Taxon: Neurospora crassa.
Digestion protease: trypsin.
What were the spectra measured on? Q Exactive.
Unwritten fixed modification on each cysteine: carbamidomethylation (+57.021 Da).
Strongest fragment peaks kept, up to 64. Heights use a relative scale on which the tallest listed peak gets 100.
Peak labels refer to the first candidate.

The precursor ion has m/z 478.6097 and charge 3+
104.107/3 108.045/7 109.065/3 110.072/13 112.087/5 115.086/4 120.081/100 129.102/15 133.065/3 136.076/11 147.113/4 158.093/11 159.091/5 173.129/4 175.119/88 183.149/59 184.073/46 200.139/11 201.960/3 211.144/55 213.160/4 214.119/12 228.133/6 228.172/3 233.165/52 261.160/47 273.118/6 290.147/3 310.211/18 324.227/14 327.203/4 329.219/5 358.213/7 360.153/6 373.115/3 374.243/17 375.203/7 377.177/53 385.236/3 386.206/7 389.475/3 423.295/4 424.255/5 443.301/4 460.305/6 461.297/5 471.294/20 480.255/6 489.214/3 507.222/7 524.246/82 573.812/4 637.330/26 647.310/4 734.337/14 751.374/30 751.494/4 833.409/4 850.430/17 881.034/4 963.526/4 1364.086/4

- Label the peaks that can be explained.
  y1 +R 175.119, y2 +D 290.147, y3 +S 377.177, y4 +F 524.246, y5 +L 637.330, y6 +N 751.374, y8 +IV 963.526, b2 +LF 261.160, b3 +L 374.243, b4 +P 471.294, y1-NH3 158.093, y2-NH3 273.118, y3-NH3 360.153, y4-NH3 507.222, y7-NH3 833.409, a2 233.165, a4 443.301, internal-LP-CO 183.149, internal-NL-CO 200.139, internal-LP 211.144, internal-IV 213.160, internal-VN 214.119, internal-NL 228.133, internal-PIV 310.211, internal-LPI 324.227, internal-IVN 327.203, internal-FLP 358.213, internal-NLF 375.203, internal-LPIV 423.295, internal-PIVN 424.255, imm. R-NH3 112.087, imm. F 120.081

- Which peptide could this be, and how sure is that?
  LFLPIVNLFSDR
Match probability: 99%
Alternatives: none

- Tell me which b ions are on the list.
  b2, b3 and b4.

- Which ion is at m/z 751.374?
  m/z: 751.374 | Ion: y6 | Description: the last 6 residues (NLFSDR), charge 1+

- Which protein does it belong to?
  MutT/nudix family protein (NCU02895, Q7SHK9), residues 134 to 145.

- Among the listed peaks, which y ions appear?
  y1, y2, y3, y4, y5, y6 and y8.